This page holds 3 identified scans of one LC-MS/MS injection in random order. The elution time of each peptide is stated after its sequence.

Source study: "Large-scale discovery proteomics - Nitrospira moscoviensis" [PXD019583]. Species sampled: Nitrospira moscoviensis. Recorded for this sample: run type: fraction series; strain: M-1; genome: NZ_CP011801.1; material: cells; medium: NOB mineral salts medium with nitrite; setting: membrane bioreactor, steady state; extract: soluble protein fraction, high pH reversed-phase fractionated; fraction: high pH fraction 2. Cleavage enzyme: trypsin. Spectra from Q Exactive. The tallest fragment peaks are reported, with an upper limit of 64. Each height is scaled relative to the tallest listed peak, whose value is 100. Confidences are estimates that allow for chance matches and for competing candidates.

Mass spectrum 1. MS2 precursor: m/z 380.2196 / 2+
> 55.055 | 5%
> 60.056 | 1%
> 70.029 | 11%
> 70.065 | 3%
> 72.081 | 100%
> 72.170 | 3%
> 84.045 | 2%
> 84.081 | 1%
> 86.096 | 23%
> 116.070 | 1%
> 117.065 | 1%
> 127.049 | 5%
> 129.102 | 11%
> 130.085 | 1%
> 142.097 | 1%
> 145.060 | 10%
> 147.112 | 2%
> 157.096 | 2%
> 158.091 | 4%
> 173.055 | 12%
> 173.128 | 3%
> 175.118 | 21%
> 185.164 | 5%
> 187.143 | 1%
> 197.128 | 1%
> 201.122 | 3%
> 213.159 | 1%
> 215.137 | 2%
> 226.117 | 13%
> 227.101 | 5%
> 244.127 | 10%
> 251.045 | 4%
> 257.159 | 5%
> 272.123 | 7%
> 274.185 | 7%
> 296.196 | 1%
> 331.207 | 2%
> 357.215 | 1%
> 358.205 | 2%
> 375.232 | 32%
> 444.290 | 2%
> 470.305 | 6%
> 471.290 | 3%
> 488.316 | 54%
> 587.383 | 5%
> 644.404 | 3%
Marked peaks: 175.118 y1; 274.185 y2; 375.232 y3; 488.316 y4; 587.383 y5; 644.404 y6; 173.055 b2; 272.123 b3; 158.091 y1-NH3; 257.159 y2-NH3; 358.205 y3-NH3; 470.305 y4-H2O; 471.290 y4-NH3; 145.060 a2; 244.127 a3; 129.102 internal GV-CO; 157.096 internal GV; 173.128 internal TV-CO; 185.164 internal VL-CO; 187.143 internal LT-CO; 197.128 internal LT-H2O; 201.122 internal TV; 213.159 internal VL; 215.137 internal LT; 72.081 imm. V; 86.096 imm. L/I
Call: N[+0.9840]GVLTVR
P(correct): 99%
Recorded at 31.5 min

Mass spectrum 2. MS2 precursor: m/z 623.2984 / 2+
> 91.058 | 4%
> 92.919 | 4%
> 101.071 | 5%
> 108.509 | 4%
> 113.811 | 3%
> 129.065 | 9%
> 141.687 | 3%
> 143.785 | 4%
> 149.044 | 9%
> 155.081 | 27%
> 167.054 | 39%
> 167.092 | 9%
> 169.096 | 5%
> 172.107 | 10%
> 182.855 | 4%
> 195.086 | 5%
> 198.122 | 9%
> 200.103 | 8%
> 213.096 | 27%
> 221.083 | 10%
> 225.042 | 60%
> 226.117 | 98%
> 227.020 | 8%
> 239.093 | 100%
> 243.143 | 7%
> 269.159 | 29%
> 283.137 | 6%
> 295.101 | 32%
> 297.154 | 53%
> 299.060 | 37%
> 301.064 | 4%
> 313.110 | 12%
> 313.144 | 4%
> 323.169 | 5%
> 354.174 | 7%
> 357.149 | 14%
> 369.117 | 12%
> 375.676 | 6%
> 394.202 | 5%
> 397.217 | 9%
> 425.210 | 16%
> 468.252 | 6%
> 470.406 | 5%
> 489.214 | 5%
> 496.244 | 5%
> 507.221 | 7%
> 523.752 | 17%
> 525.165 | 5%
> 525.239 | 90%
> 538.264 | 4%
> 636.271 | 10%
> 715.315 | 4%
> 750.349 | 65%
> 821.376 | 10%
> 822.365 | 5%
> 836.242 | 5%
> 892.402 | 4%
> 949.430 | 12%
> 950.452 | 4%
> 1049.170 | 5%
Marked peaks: 213.096 y1; 357.149 y3; 525.239 y5; 750.349 y7; 375.676 y7(2+); 821.376 y8; 949.430 y10; 523.752 y11(2+); 129.065 b2; 200.103 b3; 297.154 b4; 354.174 b5; 425.210 b6; 496.244 b7; 195.086 y1-H2O; 507.221 y5-H2O; 636.271 y6-NH3; 101.071 a2; 172.107 a3; 269.159 a4; 397.217 a6; 468.252 a7; 226.117 internal GAP; 283.137 internal GAPG; 323.169 internal PQP
Call: AGAPGAAPQPAGSH[+57.0215]
P(correct): 90%
Recorded at 12.9 min

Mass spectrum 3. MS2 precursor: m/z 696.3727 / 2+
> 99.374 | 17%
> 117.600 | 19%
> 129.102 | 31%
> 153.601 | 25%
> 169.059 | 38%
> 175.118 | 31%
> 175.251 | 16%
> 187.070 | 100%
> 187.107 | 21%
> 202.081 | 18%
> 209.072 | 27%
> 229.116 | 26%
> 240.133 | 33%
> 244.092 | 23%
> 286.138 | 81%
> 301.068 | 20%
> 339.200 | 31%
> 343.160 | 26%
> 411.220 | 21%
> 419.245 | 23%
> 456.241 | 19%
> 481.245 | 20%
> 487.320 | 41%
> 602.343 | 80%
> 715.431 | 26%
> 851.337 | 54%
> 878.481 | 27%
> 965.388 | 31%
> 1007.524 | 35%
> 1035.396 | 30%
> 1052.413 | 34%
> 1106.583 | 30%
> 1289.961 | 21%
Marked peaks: 487.320 y4; 602.343 y5; 715.431 y6; 878.481 y7; 1007.524 y8; 1106.583 y9; 187.070 b2; 286.138 b3; 129.102 y1-H2O; 169.059 b2-H2O; 343.160 internal N[+0.9840]QV; 456.241 internal LN[+0.9840]QV
Call: EGVVEYLN[+0.9840]QVLK
P(correct): 98%
Recorded at 65.4 min